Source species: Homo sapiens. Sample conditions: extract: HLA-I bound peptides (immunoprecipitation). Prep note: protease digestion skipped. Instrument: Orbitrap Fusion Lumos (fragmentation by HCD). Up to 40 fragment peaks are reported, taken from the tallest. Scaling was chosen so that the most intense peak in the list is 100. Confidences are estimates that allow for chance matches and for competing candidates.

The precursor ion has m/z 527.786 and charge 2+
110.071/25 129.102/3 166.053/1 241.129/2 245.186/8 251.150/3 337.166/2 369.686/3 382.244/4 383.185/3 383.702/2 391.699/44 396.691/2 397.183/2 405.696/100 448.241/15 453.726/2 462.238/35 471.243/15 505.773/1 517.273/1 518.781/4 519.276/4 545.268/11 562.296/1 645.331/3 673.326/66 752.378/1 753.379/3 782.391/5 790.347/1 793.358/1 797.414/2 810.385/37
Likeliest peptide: TRSAEQHLI
Probability: 0.99
Close rivals: none close
Modifications: none
Formula: C44H75N15O15
Calculated mass: 1053.5567 Da
Explained intensity: 77%
Source protein: Bifunctional UDP-N-acetylglucosamine 2-epimerase/N-acetylmannosamine kinase (GNE, Q9Y223)
Residues: 161-169
Observed mass: 1053.557 Da
Residues whose order the peaks leave open: T1-R2, S3-E5
Labelled peaks: 245.186 y2 | 382.244 y3 | 797.414 y7 | 545.268 b5 | 673.326 b6 | 337.166 b6++ | 810.385 b7 | 405.696 b7++ | 462.238 b8++ | 241.129 b2-NH3 | 793.358 b7-NH3 | 396.691 b7-H2O++ | 397.183 b7-NH3++ | 453.726 b8-NH3++ | 517.273 a5 | 645.331 a6 | 782.391 a7 | 518.781 p-H2O++ | 519.276 p-NH3++ | 251.150 int. HL | 110.071 imm. H